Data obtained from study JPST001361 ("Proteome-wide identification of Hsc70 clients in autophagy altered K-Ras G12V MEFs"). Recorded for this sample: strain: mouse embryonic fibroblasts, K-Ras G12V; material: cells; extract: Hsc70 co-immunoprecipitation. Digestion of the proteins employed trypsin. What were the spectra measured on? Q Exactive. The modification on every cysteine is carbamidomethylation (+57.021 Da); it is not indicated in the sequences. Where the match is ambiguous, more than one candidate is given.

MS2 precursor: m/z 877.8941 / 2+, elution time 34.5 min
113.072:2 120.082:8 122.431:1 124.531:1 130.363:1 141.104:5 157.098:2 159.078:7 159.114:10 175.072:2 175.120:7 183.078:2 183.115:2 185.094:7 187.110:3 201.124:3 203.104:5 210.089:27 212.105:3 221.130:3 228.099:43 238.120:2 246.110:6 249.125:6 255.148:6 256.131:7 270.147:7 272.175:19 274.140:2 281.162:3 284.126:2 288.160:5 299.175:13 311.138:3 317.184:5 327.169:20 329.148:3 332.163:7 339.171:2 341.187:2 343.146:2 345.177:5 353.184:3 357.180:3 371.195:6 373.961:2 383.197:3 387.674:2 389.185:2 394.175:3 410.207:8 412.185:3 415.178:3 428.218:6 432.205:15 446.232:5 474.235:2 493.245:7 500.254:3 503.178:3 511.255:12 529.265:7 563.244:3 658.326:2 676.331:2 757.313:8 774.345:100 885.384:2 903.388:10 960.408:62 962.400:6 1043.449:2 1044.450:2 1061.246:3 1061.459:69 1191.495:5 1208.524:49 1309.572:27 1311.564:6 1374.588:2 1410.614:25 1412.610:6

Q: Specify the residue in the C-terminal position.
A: Residue: arginine (R).

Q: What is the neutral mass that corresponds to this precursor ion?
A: The calculation (m/z − 1.00728) × 2 returns 1753.774 Da.

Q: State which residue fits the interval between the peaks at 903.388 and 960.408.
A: gap=57.020; residue=glycine (G); residue mass=57.021

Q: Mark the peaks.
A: 175.120 = y1 | 272.175 = y2 | 432.205 = y3 | 563.244 = y4 | 774.345 = y6 | 903.388 = y7 | 960.408 = y8 | 1061.459 = y9 | 1208.524 = y10 | 1309.572 = y11 | 1410.614 = y12 | 159.078 = b2 | 246.110 = b3 | 345.177 = b4 | 446.232 = b5 | 255.148 = y2-17 | 415.178 = y3-17 | 757.313 = y6-17 | 885.384 = y7-18 | 1043.449 = y9-18 | 1191.495 = y10-17 | 228.099 = b3-18 | 327.169 = b4-18 | 428.218 = b5-18 | 529.265 = b6-18 | 676.331 = b7-18 | 317.184 = a4 | 159.114 = int SV-28 | 175.072 = int SS | 183.115 = int VT-18 | 185.094 = int TT-18 | 187.110 = int SV | 201.124 = int VT | 203.104 = int TT | 212.105 = int PN | 221.130 = int TF-28 | 249.125 = int TF | 256.131 = int SSV-18 | 270.147 = int SVT-18 | 274.140 = int SSV | 284.126 = int GEP | 288.160 = int SVT | 343.146 = int PNM | 503.178 = int PNMC | 120.082 = imm(F) | 1044.450 = y9-18+i

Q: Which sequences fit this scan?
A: ASSVTTFTGEPNMCPR
Conf.: 99%

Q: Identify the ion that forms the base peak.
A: The m/z 774.345 peak is y6, meaning the last 6 residues (PNMCPR), charge 1+.

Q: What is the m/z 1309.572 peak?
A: The annotation at m/z 1309.572 is y11, which stands for the last 11 residues (TFTGEPNMCPR), charge 1+.

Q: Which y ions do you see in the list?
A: y1, y2, y3, y4, y6, y7, y8, y9, y10, y11 and y12.